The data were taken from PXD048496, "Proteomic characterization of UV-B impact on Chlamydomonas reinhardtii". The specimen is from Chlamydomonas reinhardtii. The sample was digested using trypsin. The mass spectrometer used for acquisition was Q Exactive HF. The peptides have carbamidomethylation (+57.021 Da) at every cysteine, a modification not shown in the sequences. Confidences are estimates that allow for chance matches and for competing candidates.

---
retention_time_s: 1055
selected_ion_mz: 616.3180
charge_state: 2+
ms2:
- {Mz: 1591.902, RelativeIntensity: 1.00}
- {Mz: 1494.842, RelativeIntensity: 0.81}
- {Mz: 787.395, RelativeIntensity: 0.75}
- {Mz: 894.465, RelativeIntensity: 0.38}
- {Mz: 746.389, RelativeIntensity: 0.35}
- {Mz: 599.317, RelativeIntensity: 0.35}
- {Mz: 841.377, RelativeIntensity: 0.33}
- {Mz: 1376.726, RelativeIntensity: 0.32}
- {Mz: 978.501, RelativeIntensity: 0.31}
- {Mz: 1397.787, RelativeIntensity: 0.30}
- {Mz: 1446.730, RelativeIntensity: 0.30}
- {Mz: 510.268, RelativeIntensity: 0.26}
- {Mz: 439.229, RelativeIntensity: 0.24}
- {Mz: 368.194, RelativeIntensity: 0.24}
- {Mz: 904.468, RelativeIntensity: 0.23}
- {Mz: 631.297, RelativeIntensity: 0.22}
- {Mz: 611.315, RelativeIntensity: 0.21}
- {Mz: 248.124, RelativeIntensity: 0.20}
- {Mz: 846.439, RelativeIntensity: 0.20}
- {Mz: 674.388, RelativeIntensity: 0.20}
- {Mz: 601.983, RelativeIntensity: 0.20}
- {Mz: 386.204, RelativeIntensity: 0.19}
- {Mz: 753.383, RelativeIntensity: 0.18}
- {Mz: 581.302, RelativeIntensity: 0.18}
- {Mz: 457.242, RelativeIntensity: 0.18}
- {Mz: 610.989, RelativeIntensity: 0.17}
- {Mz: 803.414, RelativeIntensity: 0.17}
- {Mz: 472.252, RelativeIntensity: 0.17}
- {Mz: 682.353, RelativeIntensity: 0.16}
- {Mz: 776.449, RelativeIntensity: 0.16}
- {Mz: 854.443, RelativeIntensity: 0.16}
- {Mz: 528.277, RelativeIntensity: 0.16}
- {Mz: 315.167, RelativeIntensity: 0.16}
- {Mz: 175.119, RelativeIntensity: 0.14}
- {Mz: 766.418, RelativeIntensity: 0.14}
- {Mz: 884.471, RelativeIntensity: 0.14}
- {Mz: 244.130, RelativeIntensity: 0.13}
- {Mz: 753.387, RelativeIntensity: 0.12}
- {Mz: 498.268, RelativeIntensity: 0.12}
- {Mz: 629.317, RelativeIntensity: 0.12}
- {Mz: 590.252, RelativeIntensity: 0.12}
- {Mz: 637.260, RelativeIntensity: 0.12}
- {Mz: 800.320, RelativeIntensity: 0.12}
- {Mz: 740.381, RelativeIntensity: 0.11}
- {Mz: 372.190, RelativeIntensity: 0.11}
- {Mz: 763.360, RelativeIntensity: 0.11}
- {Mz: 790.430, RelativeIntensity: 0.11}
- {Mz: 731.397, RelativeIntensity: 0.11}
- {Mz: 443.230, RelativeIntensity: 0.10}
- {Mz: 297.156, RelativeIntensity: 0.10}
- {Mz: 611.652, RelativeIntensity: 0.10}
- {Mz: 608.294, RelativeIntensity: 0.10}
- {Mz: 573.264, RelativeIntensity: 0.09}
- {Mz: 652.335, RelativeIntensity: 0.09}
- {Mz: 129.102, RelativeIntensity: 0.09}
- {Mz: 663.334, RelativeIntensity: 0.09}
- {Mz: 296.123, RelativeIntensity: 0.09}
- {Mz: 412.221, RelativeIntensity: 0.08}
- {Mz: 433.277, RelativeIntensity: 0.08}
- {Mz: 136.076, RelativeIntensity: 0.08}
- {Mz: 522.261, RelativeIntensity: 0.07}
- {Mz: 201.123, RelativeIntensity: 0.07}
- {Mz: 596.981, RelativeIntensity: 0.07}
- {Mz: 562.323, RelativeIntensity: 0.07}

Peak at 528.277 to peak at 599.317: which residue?
The residue matching the gap of 71.040 is alanine (A), residue mass 71.037.

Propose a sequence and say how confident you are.
TAAAAAAATAAAATQ
Match confidence: secure

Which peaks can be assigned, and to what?
b8 at 599.317 | b7-H2O at 510.268 | b6-H2O at 439.229 | b5-H2O at 368.194 | y2 at 248.124 | y10 at 846.439 | b5 at 386.204 | b8-H2O at 581.302 | b6 at 457.242 | b9-H2O at 682.353 | b7 at 528.277 | b4 at 315.167 | b3 at 244.130 | b10-H2O at 753.387 | y4-H2O at 372.190 | y5-H2O at 443.230 | b4-H2O at 297.156
Another precursor seems to contribute: RSLDIERPTYTNLNR [z=3] - y1 at 175.119 | b4 at 472.252 | y8 at 978.501 | y11 at 1376.726 | b12 at 1446.730